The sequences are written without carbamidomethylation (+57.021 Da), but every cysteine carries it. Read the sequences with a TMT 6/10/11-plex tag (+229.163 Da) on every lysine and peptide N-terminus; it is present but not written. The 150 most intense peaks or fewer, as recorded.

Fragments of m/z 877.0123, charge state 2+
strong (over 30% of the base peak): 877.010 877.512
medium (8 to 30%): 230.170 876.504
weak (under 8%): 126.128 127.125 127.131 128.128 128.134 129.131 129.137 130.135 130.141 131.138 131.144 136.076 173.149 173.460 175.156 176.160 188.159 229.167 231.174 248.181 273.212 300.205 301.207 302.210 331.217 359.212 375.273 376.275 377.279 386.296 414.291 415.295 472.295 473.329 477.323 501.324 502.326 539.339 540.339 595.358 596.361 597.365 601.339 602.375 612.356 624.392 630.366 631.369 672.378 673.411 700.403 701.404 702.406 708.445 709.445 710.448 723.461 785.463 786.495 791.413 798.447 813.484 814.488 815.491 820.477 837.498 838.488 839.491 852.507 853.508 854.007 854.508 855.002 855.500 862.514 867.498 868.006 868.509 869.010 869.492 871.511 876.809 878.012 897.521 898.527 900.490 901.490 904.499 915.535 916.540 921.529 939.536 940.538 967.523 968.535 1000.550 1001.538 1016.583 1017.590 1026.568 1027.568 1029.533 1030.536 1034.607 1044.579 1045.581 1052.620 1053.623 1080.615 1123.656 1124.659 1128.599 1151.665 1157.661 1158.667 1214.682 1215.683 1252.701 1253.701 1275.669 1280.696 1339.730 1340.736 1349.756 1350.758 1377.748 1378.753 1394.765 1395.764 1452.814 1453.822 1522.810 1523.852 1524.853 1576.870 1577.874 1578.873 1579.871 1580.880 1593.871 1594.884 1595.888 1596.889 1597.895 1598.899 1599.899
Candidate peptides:
1. ALSEALTELGYK (near certain)
Mods: only the fixed ones | Molecular formula: C74[13C]8H135N15[15N]2O24 | Monoisotopic mass: 1752.0075 Da | Error: +1.5 ppm | Matched intensity: 83% | Backbone bonds with an ion: 11 of 11 | Protein: Serine hydroxymethyltransferase, cytosolic (SHMT1, P34896) | Position in protein: 337-348 | Protein's organism: Homo sapiens | Precursor neutral mass: 1752.010 Da | Residues the ladder does not order: none
Annotation: y1 +K 376.275, y2 +Y 539.339, y3 +G 596.361, y4 +L 709.445, y5 +E 838.488, y6 +T 939.536, y7 +L 1052.620, y8 +A 1123.656, y9 +E 1252.701, y10 +S 1339.730, y11 +L 1452.814, b1 +A 301.207, b2 +L 414.291, b3 +S 501.324, b4 +E 630.366, b5 +A 701.404, b6 +L 814.488, b7 +T 915.535, b8 +E 1044.579, b9 +L 1157.661, b10 +G 1214.682, b11 +Y 1377.748, y5-H2O 820.477, y6-H2O 921.529, y7-H2O 1034.607, b4-H2O 612.356, b7-H2O 897.521, b8-H2O 1026.568, a1 273.212, a2 386.296, a3 473.329, a4 602.375, a5 673.411, a6 786.495, a8 1016.583, a11 1349.756, p-H2O^2 868.006, p^2 877.010, imm Y 136.076, tag ion 230.170, reporter ion 126.128, reporter ion 127.125, reporter ion 127.131, reporter ion 128.128, reporter ion 128.134, reporter ion 129.131, reporter ion 129.137, reporter ion 130.135, reporter ion 130.141, reporter ion 131.138, reporter ion 131.144, tag ion+i 231.174, b1+i 302.210, y1+i 377.279, b2+i 415.295, b3+i 502.326, y2+i 540.339, y3+i 597.365, b4+i 631.369, b5+i 702.406, y4+i 710.448, b6+i 815.491, y5+i 839.491, p-H2O^2+i 868.509, p-H2O^2+2i 869.010, p^2+i 877.512, p^2+2i 878.012, b7-H2O+i 898.527, b7+i 916.540, y6+i 940.538, a8+i 1017.590, b8-H2O+i 1027.568, b8+i 1045.581, y7+i 1053.623, y8+i 1124.659, b9+i 1158.667, b10+i 1215.683, y9+i 1253.701, y10+i 1340.736, a11+i 1350.758, b11+i 1378.753, y11+i 1453.822

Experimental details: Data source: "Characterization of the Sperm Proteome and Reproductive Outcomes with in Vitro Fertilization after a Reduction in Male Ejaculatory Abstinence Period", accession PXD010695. The sample analysed here came from Homo sapiens. The sample: material: sperm from semen; clinical group: normal. The enzyme used for digestion was trypsin. Precursors were fragmented using HCD; instrument: Orbitrap Fusion.